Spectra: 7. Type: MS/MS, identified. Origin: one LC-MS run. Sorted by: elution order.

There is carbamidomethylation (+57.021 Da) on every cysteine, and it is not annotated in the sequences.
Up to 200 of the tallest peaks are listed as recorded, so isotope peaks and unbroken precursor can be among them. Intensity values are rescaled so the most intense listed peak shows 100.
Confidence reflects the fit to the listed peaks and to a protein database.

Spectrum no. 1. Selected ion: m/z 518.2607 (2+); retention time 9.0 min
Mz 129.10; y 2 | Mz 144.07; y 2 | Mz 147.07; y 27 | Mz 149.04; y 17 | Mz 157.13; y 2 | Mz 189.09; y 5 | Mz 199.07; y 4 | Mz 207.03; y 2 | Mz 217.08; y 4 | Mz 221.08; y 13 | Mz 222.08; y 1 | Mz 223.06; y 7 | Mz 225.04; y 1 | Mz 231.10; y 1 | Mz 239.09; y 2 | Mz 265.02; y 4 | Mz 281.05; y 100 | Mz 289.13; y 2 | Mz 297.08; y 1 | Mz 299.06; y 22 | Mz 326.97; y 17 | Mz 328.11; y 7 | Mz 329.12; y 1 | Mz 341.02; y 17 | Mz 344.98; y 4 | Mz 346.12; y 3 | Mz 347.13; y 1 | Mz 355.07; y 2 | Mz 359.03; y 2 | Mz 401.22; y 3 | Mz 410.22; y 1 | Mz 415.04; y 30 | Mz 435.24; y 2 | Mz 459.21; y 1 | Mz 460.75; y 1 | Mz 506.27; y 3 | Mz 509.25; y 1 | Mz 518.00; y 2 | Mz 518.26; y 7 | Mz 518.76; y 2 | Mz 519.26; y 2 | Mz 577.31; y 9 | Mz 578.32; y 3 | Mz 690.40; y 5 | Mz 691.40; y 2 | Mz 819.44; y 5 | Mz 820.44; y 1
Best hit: DTELAACKK
Certainty: 99%
Mods: only the fixed ones
Formula: C42H74N12O16S
Calculated mass: 1034.5066 Da
Share of listed intensity explained: 22%
Identified fragments: y3+ 435.24; y4+ 506.27; y5+ 577.31; y6+ 690.40; y7+ 819.44; y7++ 410.22; y8++ 460.75; b2+ 217.08; b3+ 346.12; b4+ 459.21; y1-H2O+ 129.10; y7-H2O++ 401.22; b2-H2O+ 199.07; b3-H2O+ 328.11; a2+ 189.09; parent-H2O++ 509.25; parent++ 518.26; b3-H2O+ M+1 329.12; b3+ M+1 347.13; parent++ M+1 518.76; parent++ M+2 519.26; y5+ M+1 578.32; y6+ M+1 691.40; y7+ M+1 820.44

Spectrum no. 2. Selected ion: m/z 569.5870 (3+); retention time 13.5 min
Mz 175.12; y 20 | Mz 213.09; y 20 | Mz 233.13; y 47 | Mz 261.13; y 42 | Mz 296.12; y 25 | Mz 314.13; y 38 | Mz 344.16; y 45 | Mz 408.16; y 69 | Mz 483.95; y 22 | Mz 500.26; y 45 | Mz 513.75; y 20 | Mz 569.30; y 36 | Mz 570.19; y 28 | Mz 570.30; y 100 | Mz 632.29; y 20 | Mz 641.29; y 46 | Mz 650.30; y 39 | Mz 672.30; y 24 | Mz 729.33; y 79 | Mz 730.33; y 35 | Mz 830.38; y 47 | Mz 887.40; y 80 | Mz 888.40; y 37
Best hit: M(ox)LM(ox)PDTVGTGGDSHTR
Certainty: 99%
Mods: oxidation on M1 and oxidation on M3
Formula: C67H111N21O27S2
Calculated mass: 1705.7400 Da
Share of listed intensity explained: 77%
Identified fragments: y1+ 175.12; y4+ 500.26; y6+ 672.30; y7+ 729.33; y8+ 830.38; y9+ 887.40; y13++ 650.30; b2+ 261.13; b3+ 408.16; y13-H2O++ 641.29; b3-CH4SO+ 344.16; a2+ 233.13; int(PD) 213.09; int(PDT-H2O) 296.12; int(PDT) 314.13; y7+ M+1 730.33; y9+ M+1 888.40

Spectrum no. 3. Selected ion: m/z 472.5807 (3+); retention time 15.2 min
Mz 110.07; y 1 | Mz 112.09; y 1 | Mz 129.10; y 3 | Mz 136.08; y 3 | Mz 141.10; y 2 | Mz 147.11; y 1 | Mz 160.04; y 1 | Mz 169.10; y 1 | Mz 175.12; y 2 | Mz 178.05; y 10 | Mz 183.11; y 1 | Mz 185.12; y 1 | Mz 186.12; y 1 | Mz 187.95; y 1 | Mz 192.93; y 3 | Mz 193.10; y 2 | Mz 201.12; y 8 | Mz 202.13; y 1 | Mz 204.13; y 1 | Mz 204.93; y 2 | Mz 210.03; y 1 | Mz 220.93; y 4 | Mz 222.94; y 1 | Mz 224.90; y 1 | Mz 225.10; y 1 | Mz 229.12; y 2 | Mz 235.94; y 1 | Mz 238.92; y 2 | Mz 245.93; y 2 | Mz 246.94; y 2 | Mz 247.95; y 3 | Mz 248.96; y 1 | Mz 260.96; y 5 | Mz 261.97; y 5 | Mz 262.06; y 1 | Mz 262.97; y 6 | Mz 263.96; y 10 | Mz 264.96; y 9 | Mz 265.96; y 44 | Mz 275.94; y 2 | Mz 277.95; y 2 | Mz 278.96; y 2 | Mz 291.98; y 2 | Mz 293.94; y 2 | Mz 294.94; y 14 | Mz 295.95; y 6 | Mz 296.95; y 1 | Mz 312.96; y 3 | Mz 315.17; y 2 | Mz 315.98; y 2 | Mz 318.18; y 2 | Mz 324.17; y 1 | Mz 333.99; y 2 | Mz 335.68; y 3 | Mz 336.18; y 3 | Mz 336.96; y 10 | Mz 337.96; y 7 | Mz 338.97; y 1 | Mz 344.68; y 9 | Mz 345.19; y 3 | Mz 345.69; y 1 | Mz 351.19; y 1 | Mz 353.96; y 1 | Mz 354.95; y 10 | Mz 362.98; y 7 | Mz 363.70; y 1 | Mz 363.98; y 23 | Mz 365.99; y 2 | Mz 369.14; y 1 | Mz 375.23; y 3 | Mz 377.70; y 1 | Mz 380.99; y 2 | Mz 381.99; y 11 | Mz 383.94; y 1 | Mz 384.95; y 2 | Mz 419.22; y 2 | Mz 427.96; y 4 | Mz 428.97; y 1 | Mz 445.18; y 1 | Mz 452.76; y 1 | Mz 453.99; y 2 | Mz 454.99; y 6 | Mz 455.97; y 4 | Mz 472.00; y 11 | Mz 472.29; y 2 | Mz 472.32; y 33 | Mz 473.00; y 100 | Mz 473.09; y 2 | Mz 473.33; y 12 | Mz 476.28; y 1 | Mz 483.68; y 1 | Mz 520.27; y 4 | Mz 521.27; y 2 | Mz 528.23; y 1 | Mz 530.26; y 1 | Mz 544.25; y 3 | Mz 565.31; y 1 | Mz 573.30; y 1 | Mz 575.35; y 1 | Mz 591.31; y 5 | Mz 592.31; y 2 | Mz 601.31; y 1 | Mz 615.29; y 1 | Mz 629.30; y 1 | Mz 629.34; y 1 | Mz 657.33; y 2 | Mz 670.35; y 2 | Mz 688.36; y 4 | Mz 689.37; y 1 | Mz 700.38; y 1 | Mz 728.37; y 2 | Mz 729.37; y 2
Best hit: GYSHVLAPATTNGK
Certainty: 90%
Mods: none
Formula: C62H98N18O20
Calculated mass: 1414.7205 Da
Share of listed intensity explained: 13%
Identified fragments: y1+ 147.11; y2+ 204.13; y3+ 318.18; y4+ 419.22; y5+ 520.27; y6+ 591.31; y7+ 688.36; y7++ 344.68; b4+ 445.18; b5+ 544.25; b6+ 657.33; b7+ 728.37; y1-H2O+ 129.10; y2-H2O+ 186.12; y6-H2O+ 573.30; y7-H2O+ 670.35; y7-H2O++ 335.68; a2+ 193.10; a6+ 629.34; a7+ 700.38; imm. H 110.07; imm. Y 136.08; y7++ M+1 345.19; y7++ M+2 345.69; y5+ M+1 521.27; y6+ M+1 592.31; y7+ M+1 689.37; b7+ M+1 729.37

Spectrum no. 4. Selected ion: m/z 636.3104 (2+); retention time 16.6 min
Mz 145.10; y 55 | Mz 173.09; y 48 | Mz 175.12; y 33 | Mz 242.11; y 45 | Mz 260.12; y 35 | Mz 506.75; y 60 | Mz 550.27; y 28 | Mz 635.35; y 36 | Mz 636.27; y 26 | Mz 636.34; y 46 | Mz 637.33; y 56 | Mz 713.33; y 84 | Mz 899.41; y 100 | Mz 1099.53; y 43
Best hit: TASLWSNHAER
Certainty: 99%
Mods: none
Formula: C54H82N18O18
Calculated mass: 1270.6054 Da
Share of listed intensity explained: 76%
Identified fragments: y1+ 175.12; y6+ 713.33; y7+ 899.41; y8++ 506.75; y9+ 1099.53; y9++ 550.27; b2+ 173.09; b3+ 260.12; b3-H2O+ 242.11; a2+ 145.10

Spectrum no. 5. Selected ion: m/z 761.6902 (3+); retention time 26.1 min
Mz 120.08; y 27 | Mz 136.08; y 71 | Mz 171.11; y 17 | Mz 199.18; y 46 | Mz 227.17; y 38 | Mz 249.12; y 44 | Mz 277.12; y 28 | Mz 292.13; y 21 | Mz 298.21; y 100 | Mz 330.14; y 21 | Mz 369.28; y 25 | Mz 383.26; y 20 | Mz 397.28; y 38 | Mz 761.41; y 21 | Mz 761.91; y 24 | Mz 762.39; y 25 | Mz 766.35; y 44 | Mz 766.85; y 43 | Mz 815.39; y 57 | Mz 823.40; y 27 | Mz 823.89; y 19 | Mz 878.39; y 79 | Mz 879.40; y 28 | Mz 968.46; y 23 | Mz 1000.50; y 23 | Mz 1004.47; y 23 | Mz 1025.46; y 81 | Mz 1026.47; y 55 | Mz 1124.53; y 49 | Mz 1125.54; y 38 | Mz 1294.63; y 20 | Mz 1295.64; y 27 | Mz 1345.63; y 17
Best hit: EFAYQIWESEGKPVGEEER
Certainty: 90%
Mods: none
Formula: C102H147N25O35
Calculated mass: 2282.0491 Da
Share of listed intensity explained: 33%
Identified fragments: y7+ 815.39; y9+ 1000.50; y12+ 1345.63; y13++ 766.35; y16++ 968.46; b2+ 277.12; b3-H2O+ 330.14; a2+ 249.12; imm. F 120.08; imm. Y 136.08; y13++ M+1 766.85
Likely co-fragmented peptide: LIAVVFGTNSEQSR, charge 2, m/z 760.91; its peaks: b2+ 227.17; b3+ 298.21; b4+ 397.28; y8+ 878.39; y9+ 1025.46; y10+ 1124.53; y12+ 1294.63

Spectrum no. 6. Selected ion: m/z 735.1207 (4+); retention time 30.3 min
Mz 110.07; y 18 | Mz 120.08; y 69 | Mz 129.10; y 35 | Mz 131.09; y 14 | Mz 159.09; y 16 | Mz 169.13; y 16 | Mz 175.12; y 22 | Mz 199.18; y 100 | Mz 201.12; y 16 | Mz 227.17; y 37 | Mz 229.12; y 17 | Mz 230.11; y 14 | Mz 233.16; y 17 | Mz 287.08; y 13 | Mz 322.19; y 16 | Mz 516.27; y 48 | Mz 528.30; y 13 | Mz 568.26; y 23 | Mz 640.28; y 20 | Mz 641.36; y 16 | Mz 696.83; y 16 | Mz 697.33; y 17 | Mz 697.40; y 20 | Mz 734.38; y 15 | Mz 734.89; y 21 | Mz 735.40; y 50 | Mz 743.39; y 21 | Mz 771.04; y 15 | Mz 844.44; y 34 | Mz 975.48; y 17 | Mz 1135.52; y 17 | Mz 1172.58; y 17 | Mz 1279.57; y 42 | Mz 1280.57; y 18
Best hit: LLSSVQGEKIDEVFIGSCMTNIGHFR
Certainty: 90%
Mods: only the fixed ones
Formula: C128H205N35O40S2
Calculated mass: 2936.4524 Da
Share of listed intensity explained: 66%
Identified fragments: y1+ 175.12; y2+ 322.19; y4+ 516.27; y6+ 743.39; y7+ 844.44; y8+ 975.48; y9+ 1135.52; y9++ 568.26; y11+ 1279.57; y11++ 640.28; y12++ 696.83; b2+ 227.17; a2+ 199.18; int(LS) 201.12; int(ID) 229.12; imm. H 110.07; imm. F 120.08; y12++ M+1 697.33; y11+ M+1 1280.57

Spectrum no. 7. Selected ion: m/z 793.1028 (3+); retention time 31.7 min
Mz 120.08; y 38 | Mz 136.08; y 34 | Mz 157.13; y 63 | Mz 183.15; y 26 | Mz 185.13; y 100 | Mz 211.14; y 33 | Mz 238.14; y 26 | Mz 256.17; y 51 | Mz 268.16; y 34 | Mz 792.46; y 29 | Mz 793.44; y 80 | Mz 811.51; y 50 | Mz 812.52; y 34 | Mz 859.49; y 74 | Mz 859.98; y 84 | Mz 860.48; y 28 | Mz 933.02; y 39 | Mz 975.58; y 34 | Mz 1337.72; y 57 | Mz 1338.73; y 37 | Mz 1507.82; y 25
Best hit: LAAAGEFPIGISFEYPAVQLKR
Certainty: 90%
Mods: none
Formula: C112H173N27O30
Calculated mass: 2376.2842 Da
Share of listed intensity explained: 83%
Identified fragments: y7+ 811.51; y11+ 1337.72; y13+ 1507.82; y15++ 859.49; y16++ 933.02; b2+ 185.13; b3+ 256.17; a2+ 157.13; int(PI-CO) 183.15; int(PI) 211.14; int(PIG) 268.16; imm. F 120.08; imm. Y 136.08; y7+ M+1 812.52; y15++ M+1 859.98; y15++ M+2 860.48; y11+ M+1 1338.73

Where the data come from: Recorded for this sample: material: biological traces on historical clothing; extract: SDS-PAGE single band, trypsin digest. Enzyme used for proteolysis: trypsin. The mass spectrometer was Orbitrap Astral.